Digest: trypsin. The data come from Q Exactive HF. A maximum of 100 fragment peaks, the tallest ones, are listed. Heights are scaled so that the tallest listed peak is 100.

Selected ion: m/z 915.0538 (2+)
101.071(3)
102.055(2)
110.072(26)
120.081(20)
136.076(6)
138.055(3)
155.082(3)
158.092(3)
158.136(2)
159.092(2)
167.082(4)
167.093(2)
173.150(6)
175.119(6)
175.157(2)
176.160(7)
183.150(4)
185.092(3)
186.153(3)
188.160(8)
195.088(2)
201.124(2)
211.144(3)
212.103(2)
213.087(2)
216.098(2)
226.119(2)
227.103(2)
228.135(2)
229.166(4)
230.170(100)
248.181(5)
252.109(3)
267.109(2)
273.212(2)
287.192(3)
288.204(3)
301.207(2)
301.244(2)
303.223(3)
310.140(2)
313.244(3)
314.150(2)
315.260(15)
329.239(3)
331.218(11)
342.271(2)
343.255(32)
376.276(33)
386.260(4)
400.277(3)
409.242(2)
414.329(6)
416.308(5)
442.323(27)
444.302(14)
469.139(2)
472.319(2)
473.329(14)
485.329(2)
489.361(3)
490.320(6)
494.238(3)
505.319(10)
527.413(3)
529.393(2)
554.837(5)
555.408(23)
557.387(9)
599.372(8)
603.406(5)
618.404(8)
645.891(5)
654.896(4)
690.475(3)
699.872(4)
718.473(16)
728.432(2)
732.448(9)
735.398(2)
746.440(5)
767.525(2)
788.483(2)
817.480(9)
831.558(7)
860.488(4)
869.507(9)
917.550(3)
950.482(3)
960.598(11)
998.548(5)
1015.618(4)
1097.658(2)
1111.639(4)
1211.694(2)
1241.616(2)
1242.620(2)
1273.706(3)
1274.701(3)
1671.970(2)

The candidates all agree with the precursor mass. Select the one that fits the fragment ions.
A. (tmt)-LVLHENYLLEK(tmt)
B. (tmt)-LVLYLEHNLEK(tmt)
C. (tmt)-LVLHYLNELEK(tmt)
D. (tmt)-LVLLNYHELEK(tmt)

B, namely (tmt)-LVLYLEHNLEK(tmt).

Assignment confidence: 99%
Assigned peaks:
102.055 → immonium E
110.072 → immonium H
136.076 → immonium Y
230.170 → cleaved tag
315.260 → a1+
343.255 → b1+
376.276 → y1+
414.329 → a2+
442.323 → b2+
494.238 → LEHN internal
505.319 → y2+
527.413 → a3+
555.408 → b3+
618.404 → y3+
690.475 → a4+
718.473 → b4+
732.448 → y4+
831.558 → b5+
869.507 → y5+
960.598 → b6+
998.548 → y6+
1097.658 → b7+
1111.639 → y7+
1211.694 → b8+
1274.701 → y8+